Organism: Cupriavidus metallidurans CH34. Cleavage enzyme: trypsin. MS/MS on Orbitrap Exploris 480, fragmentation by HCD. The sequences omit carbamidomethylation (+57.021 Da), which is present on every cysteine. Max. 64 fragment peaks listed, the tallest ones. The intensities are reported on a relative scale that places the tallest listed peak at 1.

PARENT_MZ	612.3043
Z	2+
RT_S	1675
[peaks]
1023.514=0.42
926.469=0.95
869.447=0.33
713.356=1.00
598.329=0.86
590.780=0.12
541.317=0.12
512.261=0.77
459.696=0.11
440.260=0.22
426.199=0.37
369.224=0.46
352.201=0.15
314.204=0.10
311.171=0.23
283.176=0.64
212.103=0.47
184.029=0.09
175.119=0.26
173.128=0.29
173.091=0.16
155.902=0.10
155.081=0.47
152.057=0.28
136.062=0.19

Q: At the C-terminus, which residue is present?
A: R = arginine.

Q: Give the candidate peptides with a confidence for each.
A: {"EAPGGVDGTAPPR": "99%"}

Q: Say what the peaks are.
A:
175.119  y1+
369.224  y3+
440.260  y4+
598.329  y6+
713.356  y7+
869.447  y9+
926.469  y10+
1023.514  y11+
512.261  y11++
352.201  y3-NH3+
173.091  a2+
155.081  internal PG
212.103  internal PGG
311.171  internal PGGV
426.199  internal PGGVD